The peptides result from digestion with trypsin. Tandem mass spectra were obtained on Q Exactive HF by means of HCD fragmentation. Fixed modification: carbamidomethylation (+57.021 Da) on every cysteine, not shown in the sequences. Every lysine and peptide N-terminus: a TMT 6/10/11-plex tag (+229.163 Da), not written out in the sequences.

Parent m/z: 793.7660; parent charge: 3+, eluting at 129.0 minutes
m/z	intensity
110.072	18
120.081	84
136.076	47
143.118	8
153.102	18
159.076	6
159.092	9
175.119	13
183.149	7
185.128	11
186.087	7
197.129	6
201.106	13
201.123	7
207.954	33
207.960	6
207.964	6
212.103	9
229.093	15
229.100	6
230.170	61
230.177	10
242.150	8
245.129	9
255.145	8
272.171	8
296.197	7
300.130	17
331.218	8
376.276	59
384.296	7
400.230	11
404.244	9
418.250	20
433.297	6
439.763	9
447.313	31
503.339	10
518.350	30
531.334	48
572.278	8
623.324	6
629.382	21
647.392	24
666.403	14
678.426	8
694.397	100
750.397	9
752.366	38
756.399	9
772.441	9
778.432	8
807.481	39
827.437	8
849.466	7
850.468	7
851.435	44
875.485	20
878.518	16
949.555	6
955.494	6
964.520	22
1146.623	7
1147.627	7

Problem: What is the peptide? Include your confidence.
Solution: {"ETYEVLLSFIQAALGDQPR": "near certain, 98%"}

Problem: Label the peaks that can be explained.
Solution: immonium F (120.081) | immonium Y (136.076) | y1 (175.119) | tag ion (230.170) | ALG internal (242.150) | y2-17 (255.145) | y2 (272.171) | a1 (331.218) | y3 (400.230) | y5 (572.278) | b3 (623.324) | b4 (752.366) | y7 (756.399) | y8 (827.437) | b5 (851.435) | y9 (955.494) | b6 (964.520) | b8-18 (1146.623) | b8-18 iso1 (1147.627)

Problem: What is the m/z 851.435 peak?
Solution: At m/z 851.435: b5, corresponding to the first 5 residues (ETYEV), charge 1+.

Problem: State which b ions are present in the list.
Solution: b3, b4, b5 and b6.